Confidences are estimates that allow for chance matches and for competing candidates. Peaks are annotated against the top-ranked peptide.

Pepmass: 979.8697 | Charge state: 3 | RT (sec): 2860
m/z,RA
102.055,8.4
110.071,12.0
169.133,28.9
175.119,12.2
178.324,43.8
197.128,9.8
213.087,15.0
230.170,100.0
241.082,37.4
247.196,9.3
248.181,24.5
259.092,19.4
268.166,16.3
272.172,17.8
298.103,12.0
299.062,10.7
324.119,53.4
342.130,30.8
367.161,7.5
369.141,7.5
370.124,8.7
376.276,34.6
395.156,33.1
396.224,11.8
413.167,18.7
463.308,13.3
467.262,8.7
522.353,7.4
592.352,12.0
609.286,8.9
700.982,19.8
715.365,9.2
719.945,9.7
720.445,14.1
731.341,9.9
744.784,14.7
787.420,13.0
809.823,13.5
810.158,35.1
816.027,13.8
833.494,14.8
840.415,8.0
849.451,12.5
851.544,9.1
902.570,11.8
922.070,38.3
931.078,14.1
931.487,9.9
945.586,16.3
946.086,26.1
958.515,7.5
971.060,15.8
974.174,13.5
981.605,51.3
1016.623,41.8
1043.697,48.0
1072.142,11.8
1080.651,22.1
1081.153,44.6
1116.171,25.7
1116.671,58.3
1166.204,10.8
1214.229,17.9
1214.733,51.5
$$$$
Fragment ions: 376.276 = y1 | 1043.697 = y6 | 522.353 = y6^2+ | 700.982 = y7^2+ | 816.027 = y9^2+ | 851.544 = y10^2+ | 945.586 = y12^2+ | 1016.623 = y14^2+ | 1080.651 = y15^2+ | 1116.171 = y16^2+ | 1214.229 = y18^2+ | 259.092 = b2 | 1072.142 = y15-NH3^2+ | 241.082 = b2-H2O | 342.130 = b3-H3PO4 | 413.167 = b4-H3PO4 | 609.286 = b6-H3PO4 | 102.055 = a1 | 268.166 = int. APV | 396.224 = int. PVAQ | 467.262 = int. PVAQA | 230.170 = intact tag | 946.086 = y12^2+ isotope | 1081.153 = y15^2+ isotope | 1116.671 = y16^2+ isotope
Potential peptides:
  (ac)-SET(ph)APVAQAASTATEK(tmt)PAAAK(tmt)K(tmt): 0.90
  (ac)-S(ph)ETAPVAQAASTATEK(tmt)PAAAK(tmt)K(tmt): 0.05
PTMs: acetylation on the N-terminus, phosphorylation on T3, a TMT 6/10/11-plex tag on K16, a TMT 6/10/11-plex tag on K21 and a TMT 6/10/11-plex tag on K22
Share of listed intensity explained: 48%
Bonds covered: 11 of 21
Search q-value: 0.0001
Source protein: Histone H1.1 (H1-1, P43275)
Location: 2-23
Protein's organism: Mus musculus

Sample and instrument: This sample is of Mus musculus origin. Proteins were digested with trypsin. Measured on Orbitrap Fusion Lumos.